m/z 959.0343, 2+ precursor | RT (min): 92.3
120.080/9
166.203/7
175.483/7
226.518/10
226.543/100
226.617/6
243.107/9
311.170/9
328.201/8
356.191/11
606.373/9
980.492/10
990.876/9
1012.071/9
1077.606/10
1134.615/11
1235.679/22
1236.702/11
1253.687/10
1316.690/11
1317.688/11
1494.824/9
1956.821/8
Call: IGNALNVTGPFNIQFIAK [0.90]
Mods: none
Calculated monoisotopic mass: 1916.0520 Da
Error: +1.1 ppm
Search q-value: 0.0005
Observed mass: 1916.054 Da
Stretches of unproven order: I1-A4, L5-V7, P10-I13, Q14-K18
Ion assignments: Imm-F at 120.080 | int GNA at 243.107 | b4 at 356.191 | y5 at 606.373 | y9 at 1077.606 | y10 at 1134.615 | y11 at 1235.679

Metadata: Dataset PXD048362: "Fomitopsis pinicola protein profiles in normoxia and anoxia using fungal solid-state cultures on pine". Species of origin: Fomitopsis pinicola. Peptides were produced with trypsin as the protease. Acquisition was done on Orbitrap Exploris 480.